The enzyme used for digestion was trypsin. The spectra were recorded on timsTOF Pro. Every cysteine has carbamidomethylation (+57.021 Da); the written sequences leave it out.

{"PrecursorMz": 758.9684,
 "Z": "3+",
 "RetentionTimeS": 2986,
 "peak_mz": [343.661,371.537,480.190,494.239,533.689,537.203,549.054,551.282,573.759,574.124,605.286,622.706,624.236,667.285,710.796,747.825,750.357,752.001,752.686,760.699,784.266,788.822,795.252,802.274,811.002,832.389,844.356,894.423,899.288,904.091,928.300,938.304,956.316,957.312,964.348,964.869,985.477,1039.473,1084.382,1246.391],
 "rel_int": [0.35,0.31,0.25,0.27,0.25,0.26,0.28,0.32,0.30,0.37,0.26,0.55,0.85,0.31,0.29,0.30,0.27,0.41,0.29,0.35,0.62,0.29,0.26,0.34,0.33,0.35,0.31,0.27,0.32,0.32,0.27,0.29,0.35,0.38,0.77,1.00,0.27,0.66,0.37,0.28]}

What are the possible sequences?
ALYPNLCQACQGDCSCSDR (0.99)

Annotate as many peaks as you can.
533.69 y9-H2O^2+
537.20 y4
622.71 y10^2+
624.24 y5
784.27 y6
802.27 y13^2+
832.39 b7
899.29 y7
938.30 y8-H2O
956.32 y8
957.31 y8 isotope
964.35 y16^2+
1084.38 y9

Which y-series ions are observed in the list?
y4, y5, y6, y7, y8, y9, y10, y13 and y16.

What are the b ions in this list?
b7.